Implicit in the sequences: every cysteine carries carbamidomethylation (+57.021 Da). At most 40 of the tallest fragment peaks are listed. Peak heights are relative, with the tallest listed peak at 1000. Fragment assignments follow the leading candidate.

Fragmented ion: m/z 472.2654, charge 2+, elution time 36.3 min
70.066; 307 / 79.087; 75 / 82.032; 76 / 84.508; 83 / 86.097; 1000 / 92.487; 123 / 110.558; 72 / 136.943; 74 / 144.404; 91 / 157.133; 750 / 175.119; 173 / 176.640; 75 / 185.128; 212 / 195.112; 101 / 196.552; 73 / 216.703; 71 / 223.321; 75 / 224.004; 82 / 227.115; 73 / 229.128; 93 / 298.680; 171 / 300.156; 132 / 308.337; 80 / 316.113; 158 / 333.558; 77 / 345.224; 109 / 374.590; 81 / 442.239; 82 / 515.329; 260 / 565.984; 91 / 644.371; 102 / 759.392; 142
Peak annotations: 86.097 [L/I immonium] | 157.133 [a2] | 175.119 [y1] | 185.128 [b2] | 229.128 [y2-NH3] | 300.156 [b3] | 316.113 [int DEA] | 345.224 [y3] | 515.329 [y5] | 644.371 [y6] | 759.392 [y7]
Proposed peptide: ALDEAVVAR (0.99)
Elemental formula: C40H70N12O14; Calculated mass: 942.5134 Da; Error: +3.0 ppm; Intensity explained: 61%; Cleavages seen: 5 of 8; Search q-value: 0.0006; Source protein: 2',3'-cyclic-nucleotide 3'-phosphodiesterase (cnp, A0A671XM69); Species: Sparus aurata; Observed mass: 942.516 Da; Residues the ladder does not order: A1-L2, A5-V6, V7-A8

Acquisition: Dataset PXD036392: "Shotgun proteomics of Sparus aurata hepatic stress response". The analysed material came from Sparus aurata. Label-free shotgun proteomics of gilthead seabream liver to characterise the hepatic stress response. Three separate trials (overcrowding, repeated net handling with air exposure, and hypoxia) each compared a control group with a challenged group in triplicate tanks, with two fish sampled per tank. Sample conditions: material: liver; trial: hypoxia; time: 48 h. The peptides result from digestion with trypsin. Tandem mass spectra were obtained on Q Exactive.